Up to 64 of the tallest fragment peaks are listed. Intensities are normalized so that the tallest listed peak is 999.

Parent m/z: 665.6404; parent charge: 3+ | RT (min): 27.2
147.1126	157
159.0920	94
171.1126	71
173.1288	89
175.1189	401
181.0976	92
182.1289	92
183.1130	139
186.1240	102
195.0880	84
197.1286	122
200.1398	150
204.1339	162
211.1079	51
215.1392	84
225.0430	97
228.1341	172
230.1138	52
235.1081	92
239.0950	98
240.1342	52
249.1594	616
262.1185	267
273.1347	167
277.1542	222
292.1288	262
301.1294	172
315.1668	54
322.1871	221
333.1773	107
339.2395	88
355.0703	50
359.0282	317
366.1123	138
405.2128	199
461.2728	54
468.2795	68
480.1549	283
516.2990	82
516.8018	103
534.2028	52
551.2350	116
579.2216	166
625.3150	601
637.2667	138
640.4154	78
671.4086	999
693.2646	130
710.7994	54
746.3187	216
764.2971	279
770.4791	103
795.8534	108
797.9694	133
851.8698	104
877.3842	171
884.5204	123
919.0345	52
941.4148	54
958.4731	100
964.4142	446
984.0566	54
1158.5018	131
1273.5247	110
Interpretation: IYQVAFDGHSLANEC[Carbamidomethyl]DR
Posterior probability: 0.99
Other possibilities: none
Modified residues: carbamidomethylation on C15
Formula: C85H127N25O29S
Calculated monoisotopic mass: 1993.8952 Da
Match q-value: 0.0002
From protein: Cellobiose 2-epimerase (ce-ne1, C7G6G3)
Residues: 298-314
Protein's organism: Roseburia intestinalis
Stretches of unproven order: E14-D16
Annotated peaks: y1 (175.1189); y4 (579.2216); y5 (693.2646); y6 (764.2971); y7 (877.3842); y8 (964.4142); y9^2 (551.2350); y10 (1158.5018); y11 (1273.5247); y11^2 (637.2667); y12^2 (710.7994); y13^2 (746.3187); y14^2 (795.8534); y16^2 (941.4148); b2 (277.1542); b3 (405.2128); a2 (249.1594)

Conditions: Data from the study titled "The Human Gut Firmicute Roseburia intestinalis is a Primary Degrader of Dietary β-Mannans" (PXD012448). The sample was prepared from Roseburia intestinalis L1-82. Conditions of this sample: strain: L1-82; genome: PRJNA30005; medium: YCFA with 0.5% acetylated galactoglucomannan; time: mid-exponential phase. Enzymatic digestion was performed using trypsin. Recorded with HCD fragmentation (instrument: Q Exactive).